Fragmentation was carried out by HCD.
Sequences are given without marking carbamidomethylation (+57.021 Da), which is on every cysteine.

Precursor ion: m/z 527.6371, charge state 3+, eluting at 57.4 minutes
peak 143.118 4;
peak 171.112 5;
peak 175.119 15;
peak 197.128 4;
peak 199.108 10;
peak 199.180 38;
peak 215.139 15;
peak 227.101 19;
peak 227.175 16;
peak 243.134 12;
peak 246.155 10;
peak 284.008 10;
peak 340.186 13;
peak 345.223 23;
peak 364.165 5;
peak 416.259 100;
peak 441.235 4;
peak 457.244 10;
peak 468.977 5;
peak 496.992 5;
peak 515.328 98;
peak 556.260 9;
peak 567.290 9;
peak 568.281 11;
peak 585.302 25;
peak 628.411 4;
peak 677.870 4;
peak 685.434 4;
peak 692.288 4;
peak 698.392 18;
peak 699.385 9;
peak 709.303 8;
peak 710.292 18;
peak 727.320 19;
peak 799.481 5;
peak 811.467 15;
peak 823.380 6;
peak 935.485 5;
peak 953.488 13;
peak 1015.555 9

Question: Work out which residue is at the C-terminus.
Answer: Arginine, symbol R.

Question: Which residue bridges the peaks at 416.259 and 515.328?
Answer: The observed gap, 99.069, agrees with the residue mass of valine (V), 99.068.

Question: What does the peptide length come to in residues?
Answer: Residue count: 15.

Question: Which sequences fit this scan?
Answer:
1. LLPELTDNGLVAVAR, 99%

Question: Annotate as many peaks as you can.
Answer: 143.118 -> internal GL-CO; 171.112 -> internal GL; 175.119 -> y1; 197.128 -> internal LT-H2O; 199.108 -> internal PE-CO; 199.180 -> a2; 215.139 -> internal LT; 227.101 -> internal PE; 227.175 -> b2; 243.134 -> internal EL; 246.155 -> y2; 340.186 -> internal LPE; 345.223 -> y3; 416.259 -> y4; 441.235 -> internal PELT; 515.328 -> y5; 556.260 -> internal PELTD; 628.411 -> y6; 677.870 -> y13²⁺; 685.434 -> y7; 799.481 -> y8; 935.485 -> b9-H2O; 953.488 -> b9; 1015.555 -> y10

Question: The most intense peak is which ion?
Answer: m/z 416.259, ion y4, the last 4 residues (AVAR), charge 1+.

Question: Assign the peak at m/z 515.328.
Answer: m/z 515.328 is due to y5, that is, the last 5 residues (VAVAR), charge 1+.